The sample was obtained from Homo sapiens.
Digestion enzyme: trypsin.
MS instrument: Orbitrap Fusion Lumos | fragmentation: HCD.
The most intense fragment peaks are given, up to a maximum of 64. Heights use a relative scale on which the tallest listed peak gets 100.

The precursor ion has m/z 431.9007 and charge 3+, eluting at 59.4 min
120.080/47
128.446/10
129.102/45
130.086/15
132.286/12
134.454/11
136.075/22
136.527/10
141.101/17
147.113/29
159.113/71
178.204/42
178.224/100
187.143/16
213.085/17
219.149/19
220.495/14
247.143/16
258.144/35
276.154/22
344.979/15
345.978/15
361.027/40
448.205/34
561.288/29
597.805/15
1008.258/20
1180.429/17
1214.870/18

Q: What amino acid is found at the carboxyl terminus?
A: Lysine, symbol K.

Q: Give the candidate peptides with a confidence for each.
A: VFK(+114.04)MLLGDEK (0.99)

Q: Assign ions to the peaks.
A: 147.113 = y1 | 276.154 = y2 | 448.205 = y4 | 561.288 = y5 | 597.805 = y9++ | 247.143 = b2 | 129.102 = y1-H2O | 130.086 = y1-NH3 | 258.144 = y2-H2O | 219.149 = a2 | 120.080 = imm. F

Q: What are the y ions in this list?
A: y1, y2, y4, y5 and y9.

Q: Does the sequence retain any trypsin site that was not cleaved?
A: Missed cleavages: none.